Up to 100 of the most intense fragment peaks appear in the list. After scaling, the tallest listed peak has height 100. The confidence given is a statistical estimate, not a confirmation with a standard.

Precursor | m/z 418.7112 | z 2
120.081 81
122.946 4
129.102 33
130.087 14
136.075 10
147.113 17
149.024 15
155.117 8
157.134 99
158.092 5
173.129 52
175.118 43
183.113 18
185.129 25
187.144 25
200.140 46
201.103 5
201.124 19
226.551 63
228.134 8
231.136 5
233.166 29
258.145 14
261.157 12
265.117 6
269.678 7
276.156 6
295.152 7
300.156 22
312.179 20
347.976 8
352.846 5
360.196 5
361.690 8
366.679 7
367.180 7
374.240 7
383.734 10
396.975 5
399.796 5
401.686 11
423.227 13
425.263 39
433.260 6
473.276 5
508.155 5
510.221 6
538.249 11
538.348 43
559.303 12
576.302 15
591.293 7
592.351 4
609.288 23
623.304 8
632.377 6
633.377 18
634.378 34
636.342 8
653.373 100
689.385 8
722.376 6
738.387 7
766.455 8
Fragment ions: {"y1 +K": 147.11, "y2 +E": 276.16, "y3 +F": 423.23, "y4 +D": 538.25, "y5 +A": 609.29, "y6 +L": 722.38, "y6 2+": 361.69, "b2 +NL": 228.13, "y1-H2O": 129.10, "y1-NH3": 130.09, "y2-H2O": 258.15, "a2": 200.14, "F immonium": 120.08}
Leading candidate: NLADFEK 99%
Calculated monoisotopic mass: 835.4076 Da | Mass error: +0.3 ppm | Share of listed intensity explained: 24% | From protein: PCI domain-containing protein (FOMPIDRAFT_1024375, S8FKV7) | Protein positions: 299-305 | Order not fixed by the main ion series: none
Likely co-fragmented peptide: ALDLLHR (2+, m/z 419.25): y1 175.12, b2 185.13, b3 300.16, y2 312.18, y3 425.26, y4 538.35, y5 653.37, y6 766.46

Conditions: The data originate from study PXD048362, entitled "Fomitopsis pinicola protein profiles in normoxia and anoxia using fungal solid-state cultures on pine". Origin (species): Fomitopsis pinicola. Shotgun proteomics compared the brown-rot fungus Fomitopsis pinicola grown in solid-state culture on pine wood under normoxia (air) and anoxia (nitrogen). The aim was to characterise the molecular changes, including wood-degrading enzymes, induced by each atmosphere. Cleaved with trypsin. Which instrument? Orbitrap Exploris 480.